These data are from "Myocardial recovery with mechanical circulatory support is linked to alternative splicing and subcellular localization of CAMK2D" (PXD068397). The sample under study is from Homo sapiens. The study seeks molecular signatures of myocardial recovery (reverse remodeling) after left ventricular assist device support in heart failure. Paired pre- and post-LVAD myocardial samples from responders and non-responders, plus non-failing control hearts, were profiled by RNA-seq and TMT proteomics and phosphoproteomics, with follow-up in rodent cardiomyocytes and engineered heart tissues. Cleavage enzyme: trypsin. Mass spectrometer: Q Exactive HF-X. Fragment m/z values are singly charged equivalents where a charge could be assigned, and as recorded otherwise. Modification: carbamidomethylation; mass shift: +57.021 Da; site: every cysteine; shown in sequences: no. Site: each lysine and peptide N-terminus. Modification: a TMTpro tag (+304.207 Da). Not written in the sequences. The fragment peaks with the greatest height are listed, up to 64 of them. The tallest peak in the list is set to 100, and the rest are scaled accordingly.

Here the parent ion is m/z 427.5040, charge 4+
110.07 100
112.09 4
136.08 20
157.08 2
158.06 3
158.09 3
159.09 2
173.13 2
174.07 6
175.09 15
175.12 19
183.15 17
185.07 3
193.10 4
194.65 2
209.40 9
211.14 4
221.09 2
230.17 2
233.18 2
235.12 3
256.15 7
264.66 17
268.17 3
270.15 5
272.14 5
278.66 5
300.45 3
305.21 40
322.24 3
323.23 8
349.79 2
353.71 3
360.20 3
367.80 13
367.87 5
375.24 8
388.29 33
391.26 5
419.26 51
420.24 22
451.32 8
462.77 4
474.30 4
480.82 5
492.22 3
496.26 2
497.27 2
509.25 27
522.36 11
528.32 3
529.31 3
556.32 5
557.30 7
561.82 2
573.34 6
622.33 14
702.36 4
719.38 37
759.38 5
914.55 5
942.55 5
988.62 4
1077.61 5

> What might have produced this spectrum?
NHKPIGYNR (prob. 0.99)

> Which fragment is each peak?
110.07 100 immonium H
112.09 4 immonium R-NH3
136.08 20 immonium Y
157.08 2 unassigned
158.06 3 unassigned
158.09 3 y1-NH3
159.09 2 unassigned
173.13 2 unassigned
174.07 6 unassigned
175.09 15 unassigned
175.12 19 y1
183.15 17 int(PI-CO)
185.07 3 unassigned
193.10 4 int(GY-CO)
194.65 2 unassigned
209.40 9 unassigned
211.14 4 int(PI)
221.09 2 int(GY)
230.17 2 unassigned
233.18 2 unassigned
235.12 3 unassigned
256.15 7 unassigned
264.66 17 unassigned
268.17 3 int(PIG)
270.15 5 b2-NH3 2+
272.14 5 y2-NH3
278.66 5 b2 2+
300.45 3 unassigned
305.21 40 whole tag
322.24 3 unassigned
323.23 8 unassigned
349.79 2 unassigned
353.71 3 unassigned
360.20 3 y6 2+
367.80 13 unassigned
367.87 5 unassigned
375.24 8 unassigned
388.29 33 unassigned
391.26 5 a1
419.26 51 b1
420.24 22 unassigned
451.32 8 unassigned
462.77 4 unassigned
474.30 4 unassigned
480.82 5 unassigned
492.22 3 y4-NH3
496.26 2 unassigned
497.27 2 unassigned
509.25 27 y4
522.36 11 unassigned
528.32 3 a2
529.31 3 unassigned
556.32 5 b2
557.30 7 unassigned
561.82 2 unassigned
573.34 6 unassigned
622.33 14 y5
702.36 4 y6-NH3
719.38 37 y6
759.38 5 unassigned
914.55 5 unassigned
942.55 5 unassigned
988.62 4 b3
1077.61 5 unassigned

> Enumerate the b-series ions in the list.
b1, b2 and b3.

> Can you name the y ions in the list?
y1, y4, y5 and y6.

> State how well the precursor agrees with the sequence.
The theoretical value, m/z 427.5041, yields a relative error of -0.2 ppm.

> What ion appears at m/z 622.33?
What appears at m/z 622.33 is y5, namely the last 5 residues (IGYNR), charge 1+.